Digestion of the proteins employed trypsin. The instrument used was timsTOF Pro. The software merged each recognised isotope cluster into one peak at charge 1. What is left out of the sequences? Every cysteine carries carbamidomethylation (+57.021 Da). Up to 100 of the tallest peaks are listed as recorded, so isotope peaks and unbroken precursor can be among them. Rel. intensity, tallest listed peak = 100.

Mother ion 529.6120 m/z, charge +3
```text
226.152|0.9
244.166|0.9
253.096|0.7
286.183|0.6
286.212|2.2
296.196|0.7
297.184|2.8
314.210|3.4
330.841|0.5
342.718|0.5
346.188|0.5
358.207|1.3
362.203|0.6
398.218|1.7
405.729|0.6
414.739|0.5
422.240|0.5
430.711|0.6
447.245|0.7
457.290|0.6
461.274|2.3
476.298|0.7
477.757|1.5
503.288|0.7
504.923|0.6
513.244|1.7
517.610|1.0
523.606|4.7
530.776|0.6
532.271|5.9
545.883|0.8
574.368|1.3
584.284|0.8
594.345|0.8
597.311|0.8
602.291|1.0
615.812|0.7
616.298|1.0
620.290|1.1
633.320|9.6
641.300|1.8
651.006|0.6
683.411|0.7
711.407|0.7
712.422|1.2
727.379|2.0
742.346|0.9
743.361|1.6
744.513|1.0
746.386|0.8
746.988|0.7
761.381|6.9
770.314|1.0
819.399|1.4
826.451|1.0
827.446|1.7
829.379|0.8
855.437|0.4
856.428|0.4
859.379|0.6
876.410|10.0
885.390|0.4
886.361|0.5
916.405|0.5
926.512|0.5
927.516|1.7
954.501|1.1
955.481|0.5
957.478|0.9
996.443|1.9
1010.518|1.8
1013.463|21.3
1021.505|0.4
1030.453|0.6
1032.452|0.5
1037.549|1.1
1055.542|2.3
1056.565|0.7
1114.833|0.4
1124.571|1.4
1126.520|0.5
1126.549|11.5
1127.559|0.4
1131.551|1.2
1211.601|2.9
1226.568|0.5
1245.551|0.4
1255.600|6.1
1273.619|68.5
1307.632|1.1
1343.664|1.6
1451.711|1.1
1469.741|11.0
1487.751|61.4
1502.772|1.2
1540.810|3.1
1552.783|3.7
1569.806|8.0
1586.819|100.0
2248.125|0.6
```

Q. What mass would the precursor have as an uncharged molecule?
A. The neutral mass is 1585.814 Da, from (m/z − 1.00728) × 3.

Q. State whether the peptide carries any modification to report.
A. Yes. To be listed: hydroxyisobutyrylation on K2.

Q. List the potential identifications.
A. VK(hib)FIHDQTSSNPK 85%

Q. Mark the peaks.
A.
y2+ 244.166
a2+ 286.212
b2-H2O+ 296.196
b2-NH3+ 297.184
b2+ 314.210
y3+ 358.207
internal FIH 398.218
b3+ 461.274
b7++ 477.757
internal FIHD 513.244
precursor-H2O+++ 523.606
y5+ 532.271
b4+ 574.368
y6-NH3+ 616.298
y6+ 633.320
b5+ 711.407
y7-H2O+ 743.361
y7+ 761.381
b6+ 826.451
y8-NH3+ 859.379
y8+ 876.410
a7+ 926.512
b7+ 954.501
y9-NH3+ 996.443
y9+ 1013.463
b8-H2O+ 1037.549
b8+ 1055.542
b9-H2O+ 1124.571
y10+ 1126.549
y10+ isotope 1127.559
b10-H2O+ 1211.601
y11-H2O+ 1255.600
y11+ 1273.619
b11+ 1343.664
y12-H2O+ 1469.741
y12+ 1487.751
precursor+ 1586.819

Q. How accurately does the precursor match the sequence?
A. Referenced to the computed m/z of 529.6106, the error is +2.6 ppm.

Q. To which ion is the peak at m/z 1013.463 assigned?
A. At m/z 1013.463: y9+, corresponding to the last 9 residues (HDQTSSNPK), charge 1+.